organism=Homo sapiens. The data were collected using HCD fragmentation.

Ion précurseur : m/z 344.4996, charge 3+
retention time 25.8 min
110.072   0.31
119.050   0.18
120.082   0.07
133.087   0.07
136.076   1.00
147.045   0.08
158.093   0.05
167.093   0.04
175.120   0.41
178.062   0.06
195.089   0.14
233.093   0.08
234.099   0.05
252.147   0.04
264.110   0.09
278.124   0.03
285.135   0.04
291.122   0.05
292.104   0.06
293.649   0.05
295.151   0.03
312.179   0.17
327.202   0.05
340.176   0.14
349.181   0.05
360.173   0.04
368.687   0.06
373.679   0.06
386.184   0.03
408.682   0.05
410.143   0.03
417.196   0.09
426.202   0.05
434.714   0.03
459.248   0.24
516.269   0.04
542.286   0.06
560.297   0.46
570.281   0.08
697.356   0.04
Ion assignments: [(175.12, "y1"), (312.18, "y2"), (459.25, "y3"), (560.30, "y4"), (697.36, "y5"), (349.18, "y5^2"), (434.71, "y7^2"), (158.09, "y1-17"), (295.15, "y2-17"), (542.29, "y4-18"), (340.18, "y5-18^2"), (368.69, "y6-18^2"), (426.20, "y7-17^2"), (278.12, "b5-18^2"), (167.09, "int. GH-28"), (195.09, "int. GH"), (285.14, "int. FH"), (386.18, "int. HTF"), (110.07, "immonium H"), (120.08, "immonium F"), (136.08, "immonium Y")]
Peptide matches:
1) YNGHTFHR [99%]
PTMs: none; Elemental formula: C46H62N16O12; Monoisotopic mass: 1030.4733 Da; Explained intensity: 74%; Protein: Peptidylprolyl isomerase domain and WD repeat-containing protein 1 (PPWD1, Q96BP3); Protein positions: 528-535; Taxon: Homo sapiens; Residues the ladder does not order: N2-G3